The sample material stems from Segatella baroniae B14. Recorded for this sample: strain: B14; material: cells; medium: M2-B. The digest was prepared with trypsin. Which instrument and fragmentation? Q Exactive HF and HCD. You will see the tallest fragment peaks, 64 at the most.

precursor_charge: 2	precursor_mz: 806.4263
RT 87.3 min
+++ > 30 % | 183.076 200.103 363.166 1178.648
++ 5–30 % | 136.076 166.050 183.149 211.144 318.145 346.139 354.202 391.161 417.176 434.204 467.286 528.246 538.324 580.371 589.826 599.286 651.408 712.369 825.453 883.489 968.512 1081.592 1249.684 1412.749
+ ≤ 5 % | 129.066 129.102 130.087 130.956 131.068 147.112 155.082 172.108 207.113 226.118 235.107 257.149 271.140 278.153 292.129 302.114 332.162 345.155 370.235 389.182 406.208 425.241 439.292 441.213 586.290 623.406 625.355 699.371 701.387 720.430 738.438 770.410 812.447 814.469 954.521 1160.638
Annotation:
147.112,y1
278.153,y2
441.213,y3
528.246,y4
599.286,y5
712.369,y6
825.453,y7
968.512,y8
1081.592,y9
1178.648,y10
589.826,y10^2+
1249.684,y11
1412.749,y12
200.103,b2
363.166,b3
434.204,b4
129.102,y1-H2O
130.087,y1-NH3
1160.638,y10-H2O
183.076,b2-NH3
345.155,b3-H2O
346.139,b3-NH3
417.176,b4-NH3
172.108,a2
406.208,a4
183.149,int(PI-CO)
207.113,int(YA-CO)
211.144,int(PI)
235.107,int(YA)
257.149,int(IE[Methyl])
292.129,int(QY)
332.162,int(YAP)
354.202,int(PIE[Methyl])
370.235,int(IE[Methyl]L)
425.241,int(APIE[Methyl])
467.286,int(PIE[Methyl]L)
580.371,int(PIE[Methyl]LI)
651.408,int(PIE[Methyl]LIA)
136.076,Imm-Y
Best match: AQYAPIE[Methyl]LIASYMK
Reliability: probable, 90%
Elemental formula: C75H118N16O21S; Monoisotopic mass: 1610.8378 Da; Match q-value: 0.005; Organism: Segatella baroniae; Measured neutral mass: 1610.838 Da; Stretches of unproven order: A1-Q2